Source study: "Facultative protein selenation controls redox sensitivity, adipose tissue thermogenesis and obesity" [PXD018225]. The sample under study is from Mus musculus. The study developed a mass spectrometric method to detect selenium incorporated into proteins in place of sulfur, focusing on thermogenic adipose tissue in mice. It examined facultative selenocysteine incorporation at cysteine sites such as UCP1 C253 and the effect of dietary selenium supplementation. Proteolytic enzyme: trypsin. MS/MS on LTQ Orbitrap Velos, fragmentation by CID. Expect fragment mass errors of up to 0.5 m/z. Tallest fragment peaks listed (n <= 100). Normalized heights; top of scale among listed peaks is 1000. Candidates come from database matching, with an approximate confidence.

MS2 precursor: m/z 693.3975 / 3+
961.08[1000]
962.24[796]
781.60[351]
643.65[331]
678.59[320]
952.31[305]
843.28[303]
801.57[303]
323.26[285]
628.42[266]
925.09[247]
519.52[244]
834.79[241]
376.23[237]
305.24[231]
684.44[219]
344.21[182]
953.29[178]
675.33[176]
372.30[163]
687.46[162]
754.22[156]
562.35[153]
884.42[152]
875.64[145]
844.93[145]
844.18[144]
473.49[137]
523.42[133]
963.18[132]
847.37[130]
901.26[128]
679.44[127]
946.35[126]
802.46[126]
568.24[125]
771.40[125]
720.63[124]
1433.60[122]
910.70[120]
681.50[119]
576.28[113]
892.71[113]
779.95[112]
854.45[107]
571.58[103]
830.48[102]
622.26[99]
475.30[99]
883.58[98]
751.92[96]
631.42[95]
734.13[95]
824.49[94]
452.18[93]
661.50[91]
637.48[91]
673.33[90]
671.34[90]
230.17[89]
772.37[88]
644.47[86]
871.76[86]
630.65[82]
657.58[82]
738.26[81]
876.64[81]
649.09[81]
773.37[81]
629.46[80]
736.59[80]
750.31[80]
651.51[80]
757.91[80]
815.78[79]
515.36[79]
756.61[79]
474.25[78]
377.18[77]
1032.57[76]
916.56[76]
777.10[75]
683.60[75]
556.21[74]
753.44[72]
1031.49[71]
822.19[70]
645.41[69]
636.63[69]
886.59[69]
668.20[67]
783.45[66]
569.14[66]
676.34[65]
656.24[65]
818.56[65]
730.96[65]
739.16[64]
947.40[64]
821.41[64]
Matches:
1) (tmt)-YYQSLFSLSDLK(tmt)R	0.99
Elemental formula: C91[13C]8H154N20[15N]2O26
Precursor error: +4.5 ppm
Explained intensity: 16%
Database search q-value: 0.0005
Observed mass: 2077.171 Da
Residues the ladder does not order: S7-D10, L11-K12
Peak labels:
- y3++, 323.26
- y12++, 843.28
- b2, 556.21
- b3, 684.44
- b4, 771.40
- b5, 884.42
- b6, 1031.49
- b10, 1433.60
- b12++, 952.31
- y3-NH3, 628.42
- y5-NH3, 830.48
- precursor-H2O+++, 687.46
- y3-NH3 13C, 629.46